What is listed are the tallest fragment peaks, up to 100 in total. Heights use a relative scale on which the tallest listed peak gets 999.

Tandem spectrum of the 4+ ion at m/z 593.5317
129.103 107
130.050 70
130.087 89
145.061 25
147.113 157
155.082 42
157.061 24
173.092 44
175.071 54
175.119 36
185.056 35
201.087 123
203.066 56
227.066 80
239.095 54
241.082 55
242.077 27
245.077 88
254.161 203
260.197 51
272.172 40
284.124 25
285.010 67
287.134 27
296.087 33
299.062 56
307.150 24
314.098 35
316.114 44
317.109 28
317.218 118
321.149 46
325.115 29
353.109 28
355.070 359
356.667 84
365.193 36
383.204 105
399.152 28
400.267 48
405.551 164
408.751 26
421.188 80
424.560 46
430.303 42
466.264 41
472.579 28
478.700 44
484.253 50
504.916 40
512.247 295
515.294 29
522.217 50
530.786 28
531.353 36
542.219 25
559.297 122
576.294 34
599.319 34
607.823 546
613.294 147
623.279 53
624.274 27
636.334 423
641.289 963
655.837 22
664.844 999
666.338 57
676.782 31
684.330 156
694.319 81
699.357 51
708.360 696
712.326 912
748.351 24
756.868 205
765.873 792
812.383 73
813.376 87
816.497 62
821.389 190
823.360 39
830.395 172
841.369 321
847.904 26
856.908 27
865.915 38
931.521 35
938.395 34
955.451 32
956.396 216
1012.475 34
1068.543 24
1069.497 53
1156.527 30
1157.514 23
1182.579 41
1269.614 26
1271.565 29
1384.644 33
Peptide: RPEEEAEDSGGPGEDRETLGLK
Confidence: 0.99
Modifications: none | Mass error: +1.8 ppm | Intensity explained: 85% | Cleavages seen: 19 of 21 | Protein: Protein phosphatase 1 regulatory subunit 15A (PPP1R15A, O75807)
Fragment annotation: 129.103 (y(1)-H2O+), 130.087 (y(1)-NH3+), 145.061 (internal SG), 147.113 (y(1)+), 155.082 (internal GP), 173.092 (internal EA-CO), 175.071 (internal DS-CO), 185.056 (internal DS-H2O), 201.087 (internal EA), 203.066 (internal DS), 227.066 (internal ED-H2O), 245.077 (internal ED), 254.161 (b(2)+), 260.197 (y(2)+), 284.124 (internal PGE), 316.114 (internal AED), 317.109 (internal DSGG), 317.218 (y(3)+), 321.149 (b(5)++), 356.667 (b(6)++), 365.193 (b(3)-H2O+), 383.204 (b(3)+), 399.152 (internal PGED), 405.551 (y(11)+++), 408.751 (y(7)++), 421.188 (b(7)++), 424.560 (y(12)+++), 430.303 (y(4)+), 466.264 (y(8)++), 472.579 (y(14)+++), 478.700 (b(8)++), 484.253 (a(4)+), 512.247 (b(4)+), 522.217 (b(9)++), 530.786 (y(9)++), 531.353 (y(5)+), 542.219 (b(10)-NH3++), 559.297 (y(10)++), 607.823 (y(11)++), 613.294 (a(5)+), 623.279 (b(5)-H2O+), 636.334 (y(12)++), 641.289 (b(5)+), 655.837 (y(13)-H2O++), 664.844 (y(13)++), 684.330 (a(6)+), 694.319 (b(6)-H2O+), 699.357 (y(14)-H2O++), 708.360 (y(14)++), 712.326 (b(6)+), 756.868 (y(15)-H2O++), 765.873 (y(15)++), 813.376 (a(7)+), 816.497 (y(7)+), 821.389 (y(16)-H2O++), 823.360 (b(7)-H2O+), 830.395 (y(16)++), 841.369 (b(7)+), 856.908 (y(17)-H2O++), 865.915 (y(17)++), 931.521 (y(8)+), 956.396 (b(8)+)

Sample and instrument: The sample derives from Homo sapiens. The enzyme used for digestion was trypsin. The fragmentation method was HCD.